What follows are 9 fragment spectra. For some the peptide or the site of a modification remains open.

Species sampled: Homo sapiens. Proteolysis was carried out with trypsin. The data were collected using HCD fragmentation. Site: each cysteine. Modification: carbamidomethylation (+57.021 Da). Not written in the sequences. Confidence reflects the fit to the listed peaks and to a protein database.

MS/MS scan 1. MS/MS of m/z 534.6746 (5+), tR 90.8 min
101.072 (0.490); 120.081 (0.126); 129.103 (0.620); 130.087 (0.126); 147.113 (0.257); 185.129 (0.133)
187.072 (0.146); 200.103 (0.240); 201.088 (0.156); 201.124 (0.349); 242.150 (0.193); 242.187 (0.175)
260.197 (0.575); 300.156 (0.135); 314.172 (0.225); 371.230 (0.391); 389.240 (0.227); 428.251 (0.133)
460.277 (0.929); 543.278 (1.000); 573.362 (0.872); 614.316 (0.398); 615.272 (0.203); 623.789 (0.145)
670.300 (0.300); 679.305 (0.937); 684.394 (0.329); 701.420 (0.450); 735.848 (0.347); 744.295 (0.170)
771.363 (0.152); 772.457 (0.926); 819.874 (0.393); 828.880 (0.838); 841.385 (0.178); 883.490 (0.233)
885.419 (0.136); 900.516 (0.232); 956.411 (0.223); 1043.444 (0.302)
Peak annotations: 147.11 [y1 +K], 260.20 [y2 +L], 389.24 [y3 +E], 460.28 [y4 +A], 573.36 [y5 +I], 701.42 [y6 +Q], 772.46 [y7 +A], 900.52 [y8 +Q], 242.19 [b2 +KL], 371.23 [b3 +E], 428.25 [b4 +G], 543.28 [b5 +D], 614.32 [b6 +A], 615.27 [b11(2+)], 679.31 [b12(2+) +Q], 735.85 [b13(2+) +I], 771.36 [b14(2+) +A], 828.88 [b15(2+) +D], 885.42 [b16(2+) +L], 129.10 [y1-H2O], 130.09 [y1-NH3], 684.39 [y6-NH3], 883.49 [y8-NH3], 670.30 [b12-H2O(2+)], 819.87 [b15-H2O(2+)], 185.13 [internal IA], 187.07 [internal EG], 200.10 [internal QA], 201.09 [internal AE], 242.15 [internal QI], 300.16 [internal LEG], 314.17 [internal IAE], 101.07 [immonium Q], 120.08 [immonium F]
Candidate: KLEGDASDFHEQIADLQAQIAELK
Confidence: high, 99%

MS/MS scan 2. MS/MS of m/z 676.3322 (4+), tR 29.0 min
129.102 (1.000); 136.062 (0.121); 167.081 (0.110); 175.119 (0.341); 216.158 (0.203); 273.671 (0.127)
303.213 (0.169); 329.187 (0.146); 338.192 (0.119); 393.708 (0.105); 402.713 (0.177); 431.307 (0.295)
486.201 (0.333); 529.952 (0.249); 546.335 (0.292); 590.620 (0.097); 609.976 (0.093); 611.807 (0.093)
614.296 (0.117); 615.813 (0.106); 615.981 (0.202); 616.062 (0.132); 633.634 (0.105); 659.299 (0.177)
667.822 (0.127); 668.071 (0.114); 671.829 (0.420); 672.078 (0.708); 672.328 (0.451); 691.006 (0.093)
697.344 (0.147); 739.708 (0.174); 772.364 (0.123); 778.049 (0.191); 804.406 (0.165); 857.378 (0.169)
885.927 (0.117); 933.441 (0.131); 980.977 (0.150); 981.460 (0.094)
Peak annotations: 175.12 [y1 +R], 303.21 [y2 +K], 431.31 [y3 +K], 216.16 [y3(2+)], 546.34 [y4 +D], 273.67 [y4(2+)], 338.19 [y5(2+) +E], 402.71 [y6(2+) +E], 529.95 [y12(3+)], 615.98 [y14(3+) +EE], 980.98 [y15(2+) +D], 739.71 [y17(3+) +KQ], 778.05 [y18(3+) +D], 615.81 [y19(4+) +K], 486.20 [b4], 614.30 [b5 +K], 857.38 [b7 +QD], 590.62 [b14(3+)], 633.63 [b15(3+) +E], 329.19 [y5-H2O(2+)], 393.71 [y6-H2O(2+)], 671.83 [precursor-H2O(4+)], 672.08 [precursor-NH3(4+)], 616.06 [y19(4+) isotope], 672.33 [precursor-NH3(4+) isotope]
Candidate: (-17.03)-QMKDKQDEEQRLKEEEEDKKR
Confidence: high, 99%

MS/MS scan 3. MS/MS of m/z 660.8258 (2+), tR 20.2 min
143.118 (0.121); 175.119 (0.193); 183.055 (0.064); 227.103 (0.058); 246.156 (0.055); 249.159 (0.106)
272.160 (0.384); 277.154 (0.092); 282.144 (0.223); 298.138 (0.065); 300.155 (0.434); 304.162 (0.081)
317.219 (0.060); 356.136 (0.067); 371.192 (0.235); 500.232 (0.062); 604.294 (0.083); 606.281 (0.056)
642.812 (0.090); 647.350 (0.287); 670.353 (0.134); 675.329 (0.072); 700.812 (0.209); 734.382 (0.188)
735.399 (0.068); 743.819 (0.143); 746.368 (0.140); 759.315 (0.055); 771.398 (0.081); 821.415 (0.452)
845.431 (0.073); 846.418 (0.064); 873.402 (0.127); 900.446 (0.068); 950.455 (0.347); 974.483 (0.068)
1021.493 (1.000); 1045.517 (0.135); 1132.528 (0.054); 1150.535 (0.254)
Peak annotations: 175.12 [y1 +R], 304.16 [y2 +E], 647.35 [y5 +PFV], 734.38 [y6 +S], 821.42 [y7 +S], 950.46 [y8 +E], 1021.49 [y9 +A], 1150.54 [y10 +E], 300.16 [b2 +(+42.01)-KE], 371.19 [b3 +A], 500.23 [b4 +E], 1132.53 [y10-H2O], 282.14 [b2-H2O], 143.12 [a1], 272.16 [a2]
Candidate: (+42.01)-KEAESSPFVER
Confidence: high, 98%

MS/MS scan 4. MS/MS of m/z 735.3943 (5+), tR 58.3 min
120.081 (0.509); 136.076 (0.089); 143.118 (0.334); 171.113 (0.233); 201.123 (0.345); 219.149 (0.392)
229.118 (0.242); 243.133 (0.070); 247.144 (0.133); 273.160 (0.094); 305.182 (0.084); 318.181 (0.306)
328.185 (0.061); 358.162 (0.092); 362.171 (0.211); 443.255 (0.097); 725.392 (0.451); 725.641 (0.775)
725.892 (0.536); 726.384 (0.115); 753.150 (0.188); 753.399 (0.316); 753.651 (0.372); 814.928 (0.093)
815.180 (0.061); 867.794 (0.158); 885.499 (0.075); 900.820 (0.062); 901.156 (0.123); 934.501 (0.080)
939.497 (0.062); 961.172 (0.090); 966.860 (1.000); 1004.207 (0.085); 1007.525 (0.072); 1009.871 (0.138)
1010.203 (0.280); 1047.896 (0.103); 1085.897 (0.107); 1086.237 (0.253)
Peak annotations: 305.18 [y3 +TGK], 885.50 [y8], 443.26 [y8(2+)], 867.79 [y22(3+)], 900.82 [y23(3+) +V], 934.50 [y24(3+) +T], 966.86 [y25(3+) +P], 1009.87 [y26(3+) +E], 1085.90 [y28(3+) +DL], 171.11 [b2 +AV], 318.18 [b3 +F], 201.12 [y4-NH3(2+)], 143.12 [a2], 219.15 [internal VF-CO], 229.12 [internal DL], 243.13 [internal LE], 247.14 [internal VF], 328.19 [internal VDL], 358.16 [internal DLE], 362.17 [internal FVD], 120.08 [immonium F], 136.08 [immonium Y], 901.16 [y23(3+) isotope], 1010.20 [y26(3+) isotope], 1086.24 [y28(3+) isotope]
Candidate: AVFVDLEPTVIDEVRTGTYRQLFHPEQLITGK picked at isotope +1
Confidence: fairly high, 85%

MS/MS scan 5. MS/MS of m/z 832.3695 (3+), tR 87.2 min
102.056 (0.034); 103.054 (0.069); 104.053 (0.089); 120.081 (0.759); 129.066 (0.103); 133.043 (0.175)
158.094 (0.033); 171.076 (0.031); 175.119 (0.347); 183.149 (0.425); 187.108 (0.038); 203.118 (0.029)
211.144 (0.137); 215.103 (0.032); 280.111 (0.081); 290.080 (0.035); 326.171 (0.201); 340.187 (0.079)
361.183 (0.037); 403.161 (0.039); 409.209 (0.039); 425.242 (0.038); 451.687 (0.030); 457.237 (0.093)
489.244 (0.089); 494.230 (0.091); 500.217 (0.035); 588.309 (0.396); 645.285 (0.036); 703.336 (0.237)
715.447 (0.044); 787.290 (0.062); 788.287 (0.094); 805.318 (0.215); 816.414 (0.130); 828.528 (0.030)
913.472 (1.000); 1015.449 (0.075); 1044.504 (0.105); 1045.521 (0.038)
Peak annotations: 175.12 [y1 +R], 361.18 [y3 +AD], 489.24 [y4 +Q], 588.31 [y5 +V], 703.34 [y6 +D], 816.41 [y7 +L], 913.47 [y8 +P], 457.24 [y8(2+)], 1044.50 [y9 +M], 645.29 [b6], 805.32 [b7 +C], 1015.45 [b9 +PI], 158.09 [y1-NH3], 787.29 [b7-H2O], 788.29 [b7-NH3], 183.15 [internal PI-CO], 187.11 [internal DV-CO], 211.14 [internal PI], 215.10 [internal DV], 290.08 [internal EC], 326.17 [internal PLD], 340.19 [internal PIE], 403.16 [internal IEC], 425.24 [internal PLDV], 500.22 [internal CPIE], 102.06 [immonium E], 104.05 [immonium M], 120.08 [immonium F], 133.04 [immonium C(cam)]
Candidate: TN(+0.98)TNVNCPIECFMPLDVQADR
Confidence: low, 50%
Next best: TNTN(+0.98)VNCPIECFMPLDVQADR (very low, 25%); TNTNVN(+0.98)CPIECFMPLDVQADR (very low, 20%)
Too few site-determining ions to place the modification firmly.

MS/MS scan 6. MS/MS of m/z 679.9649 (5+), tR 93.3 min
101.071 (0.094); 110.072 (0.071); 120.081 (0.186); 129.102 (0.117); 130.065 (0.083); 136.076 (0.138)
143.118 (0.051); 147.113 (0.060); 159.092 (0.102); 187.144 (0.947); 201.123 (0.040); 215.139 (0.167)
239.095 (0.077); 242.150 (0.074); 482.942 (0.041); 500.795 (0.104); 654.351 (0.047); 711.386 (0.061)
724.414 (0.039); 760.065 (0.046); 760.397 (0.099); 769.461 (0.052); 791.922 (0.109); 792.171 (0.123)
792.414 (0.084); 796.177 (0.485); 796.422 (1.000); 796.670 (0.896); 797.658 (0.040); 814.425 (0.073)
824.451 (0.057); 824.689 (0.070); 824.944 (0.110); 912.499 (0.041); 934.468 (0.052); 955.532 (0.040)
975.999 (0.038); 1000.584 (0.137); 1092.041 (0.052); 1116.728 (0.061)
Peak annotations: 147.11 [y1 +K], 1000.58 [y8], 500.80 [y8(2+)], 482.94 [y12(3+)], 912.50 [y15(2+) +YVD], 654.35 [y16(3+) +H], 760.07 [y19(3+) +FGL], 814.43 [y20(3+) +Y], 215.14 [b2 +TI], 769.46 [b7], 955.53 [b8 +W], 129.10 [y1-H2O], 187.14 [a2], 110.07 [immonium H], 120.08 [immonium F], 136.08 [immonium Y], 159.09 [immonium W], 760.40 [y19(3+) isotope]
Candidate: TIGLREVWYFGLHYVDNKGFPTWLKLDK
Confidence: fairly high, 90%

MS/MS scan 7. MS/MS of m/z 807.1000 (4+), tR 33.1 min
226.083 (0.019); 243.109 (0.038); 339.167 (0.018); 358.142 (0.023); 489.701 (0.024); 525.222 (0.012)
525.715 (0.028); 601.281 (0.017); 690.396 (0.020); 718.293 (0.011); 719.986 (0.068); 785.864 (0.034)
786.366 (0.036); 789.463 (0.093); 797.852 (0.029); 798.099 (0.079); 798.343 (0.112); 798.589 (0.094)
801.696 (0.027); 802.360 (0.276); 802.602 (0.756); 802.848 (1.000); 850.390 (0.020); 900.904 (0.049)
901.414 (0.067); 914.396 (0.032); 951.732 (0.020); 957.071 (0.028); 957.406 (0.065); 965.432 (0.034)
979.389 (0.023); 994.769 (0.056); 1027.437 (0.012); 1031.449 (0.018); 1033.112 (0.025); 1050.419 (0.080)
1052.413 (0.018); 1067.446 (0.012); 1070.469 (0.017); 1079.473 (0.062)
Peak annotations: 785.86 [y13(2+)], 850.39 [y14(2+) +E], 900.90 [y15(2+) +T], 965.43 [y16(2+) +E], 1079.47 [y18(2+) +PM], 719.99 [y18(3+)], 957.07 [y25(3+)], 994.77 [y26(3+) +L], 243.11 [b2 +QN], 1067.45 [b10], 1070.47 [y18-H2O(2+)], 226.08 [b2-NH3], 339.17 [b3-NH3], 525.22 [b5-NH3], 979.39 [b9-NH3], 489.70 [b9-H2O(2+)], 1050.42 [b10-NH3], 525.72 [b10-NH3(2+)], 802.36 [precursor-H2O(4+)], 802.60 [precursor-NH3(4+)], 358.14 [internal PME], 786.37 [y13(2+) isotope], 802.85 [precursor-NH3(4+) isotope], 901.41 [y15(2+) isotope], 957.41 [y25(3+) isotope]
Candidate: QNLEGDHSDAPMETETSFKNENKDNMDK picked at isotope +1
Confidence: fairly high, 85%

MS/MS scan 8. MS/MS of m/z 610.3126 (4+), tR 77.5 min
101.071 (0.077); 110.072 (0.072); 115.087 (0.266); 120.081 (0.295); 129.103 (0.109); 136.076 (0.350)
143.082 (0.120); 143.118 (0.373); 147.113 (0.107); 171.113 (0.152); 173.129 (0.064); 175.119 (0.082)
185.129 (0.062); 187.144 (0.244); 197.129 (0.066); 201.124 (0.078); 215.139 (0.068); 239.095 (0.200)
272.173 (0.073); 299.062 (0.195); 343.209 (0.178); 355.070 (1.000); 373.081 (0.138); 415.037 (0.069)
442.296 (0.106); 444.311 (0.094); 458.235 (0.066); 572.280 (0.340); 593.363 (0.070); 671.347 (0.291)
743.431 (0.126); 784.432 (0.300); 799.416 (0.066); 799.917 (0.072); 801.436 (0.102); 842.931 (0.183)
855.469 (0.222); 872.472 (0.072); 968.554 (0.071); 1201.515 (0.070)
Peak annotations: 175.12 [y1 +R], 272.17 [y2 +P], 343.21 [y3 +A], 458.24 [y4 +D], 572.28 [y5 +N], 671.35 [y6 +V], 784.43 [y7 +L], 855.47 [y8 +A], 968.55 [y9 +L], 171.11 [b2 +GL], 143.12 [a2], 101.07 [immonium Q], 110.07 [immonium H], 120.08 [immonium F]
Candidate: GLVTTLHEGDDFGQLALVNDAPR
Confidence: fairly high, 90%

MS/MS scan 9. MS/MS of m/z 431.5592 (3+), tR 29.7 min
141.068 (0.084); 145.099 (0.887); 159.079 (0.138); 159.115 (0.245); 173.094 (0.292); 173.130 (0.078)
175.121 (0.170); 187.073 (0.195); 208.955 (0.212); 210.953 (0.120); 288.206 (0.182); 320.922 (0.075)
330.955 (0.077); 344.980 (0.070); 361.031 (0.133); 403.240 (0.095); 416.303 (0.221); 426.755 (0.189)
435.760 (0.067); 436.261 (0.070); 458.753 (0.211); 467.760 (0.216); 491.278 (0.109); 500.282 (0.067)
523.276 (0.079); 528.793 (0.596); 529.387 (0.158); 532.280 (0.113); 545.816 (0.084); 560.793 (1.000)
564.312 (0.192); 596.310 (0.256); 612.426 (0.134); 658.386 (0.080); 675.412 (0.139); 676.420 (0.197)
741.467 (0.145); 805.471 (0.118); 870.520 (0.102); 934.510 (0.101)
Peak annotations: 175.12 [y1 +R], 288.21 [y2 +I], 416.30 [y3 +K], 529.39 [y4 +I], 676.42 [y5 +M(+15.99)], 805.47 [y6 +E], 403.24 [y6(2+)], 934.51 [y7 +E], 467.76 [y7(2+)], 532.28 [y8(2+) +E], 560.79 [y9(2+) +G], 596.31 [y10(2+) +A], 173.09 [b2 +TA], 612.43 [y5-CH4SO], 741.47 [y6-CH4SO], 435.76 [y7-CH4SO(2+)], 458.75 [y7-H2O(2+)], 500.28 [y8-CH4SO(2+)], 523.28 [y8-H2O(2+)], 528.79 [y9-CH4SO(2+)], 564.31 [y10-CH4SO(2+)], 145.10 [a2], 159.08 [internal GE-CO], 187.07 [internal GE], 436.26 [y7-CH4SO(2+) isotope]
Candidate: TAGEEEM(+15.99)IKIR
Confidence: high, 99%